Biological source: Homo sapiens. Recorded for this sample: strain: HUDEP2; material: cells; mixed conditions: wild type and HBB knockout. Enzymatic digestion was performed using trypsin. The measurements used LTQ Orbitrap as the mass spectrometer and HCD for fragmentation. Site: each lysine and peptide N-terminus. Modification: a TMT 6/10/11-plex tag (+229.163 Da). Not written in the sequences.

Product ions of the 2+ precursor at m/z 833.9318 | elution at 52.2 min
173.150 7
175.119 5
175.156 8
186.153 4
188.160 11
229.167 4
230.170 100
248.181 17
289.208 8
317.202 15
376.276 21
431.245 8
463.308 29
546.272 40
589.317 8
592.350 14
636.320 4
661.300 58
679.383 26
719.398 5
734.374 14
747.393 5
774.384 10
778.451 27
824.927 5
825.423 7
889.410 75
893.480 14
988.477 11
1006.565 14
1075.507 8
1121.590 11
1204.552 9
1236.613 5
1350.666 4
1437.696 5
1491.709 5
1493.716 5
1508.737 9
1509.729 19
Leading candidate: SNDDLDVSESK - 0.99
Mods: only the fixed ones | Matched intensity: 79% | Bond coverage: 10 of 10 | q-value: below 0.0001 | Organism: Homo sapiens
Peak identities: 230.170 -> whole tag, 889.410 -> b6, 661.300 -> b4, 546.272 -> b3, 463.308 -> y2, 778.451 -> y5, 679.383 -> y4, 376.276 -> y1, 317.202 -> b1, 893.480 -> y6, 1006.565 -> y7, 592.350 -> y3, 988.477 -> b7, 1121.590 -> y8, 774.384 -> b5, 1204.552 -> b9, 1075.507 -> b8, 431.245 -> b2, 289.208 -> a1, 825.423 -> prec-NH3(2+), 1236.613 -> y9, 824.927 -> prec-H2O(2+), 1350.666 -> y10